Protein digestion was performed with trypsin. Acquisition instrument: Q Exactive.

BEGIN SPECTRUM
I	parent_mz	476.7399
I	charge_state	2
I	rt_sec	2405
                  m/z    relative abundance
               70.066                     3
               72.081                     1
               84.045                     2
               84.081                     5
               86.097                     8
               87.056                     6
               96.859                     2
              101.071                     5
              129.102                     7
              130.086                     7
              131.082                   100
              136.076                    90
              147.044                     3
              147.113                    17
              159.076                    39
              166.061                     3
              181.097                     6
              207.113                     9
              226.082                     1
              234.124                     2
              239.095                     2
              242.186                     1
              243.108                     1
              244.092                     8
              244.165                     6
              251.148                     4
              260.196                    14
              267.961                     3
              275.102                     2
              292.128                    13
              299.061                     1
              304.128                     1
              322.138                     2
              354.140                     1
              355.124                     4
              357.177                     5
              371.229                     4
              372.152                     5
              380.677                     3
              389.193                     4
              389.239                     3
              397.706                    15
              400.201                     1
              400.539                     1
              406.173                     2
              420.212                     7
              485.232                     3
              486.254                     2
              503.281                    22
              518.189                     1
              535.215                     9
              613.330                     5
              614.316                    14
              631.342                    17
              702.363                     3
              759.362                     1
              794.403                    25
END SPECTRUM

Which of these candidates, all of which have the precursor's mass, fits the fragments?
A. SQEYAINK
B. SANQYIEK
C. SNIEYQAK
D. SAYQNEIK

It is D, SAYQNEIK. Matched ions (b and y): 1 for A, 5 for B, 1 for C and 9 for D.

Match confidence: 0.99
What each peak is:
imm. E-H2O	84.045
imm. K-NH3	84.081
imm. L/I	86.097
imm. N	87.056
imm. Q	101.071
y1-H2O	129.102
y1-NH3	130.086
a2	131.082
imm. Y	136.076
y1	147.113
b2	159.076
int NE-H2O	226.082
y2-H2O	242.186
int QN	243.108
int NE	244.092
y2	260.196
int YQ	292.128
b3-H2O	304.128
b3	322.138
int QNE-H2O	354.140
int NEI	357.177
y3-H2O	371.229
int QNE	372.152
y6-NH3^2+	389.193
y3	389.239
y6^2+	397.706
int YQN	406.173
int QNEI	485.232
y4-NH3	486.254
y4	503.281
int YQNE	535.215
y5-H2O	613.330
y5-NH3	614.316
y5	631.342
y6	794.403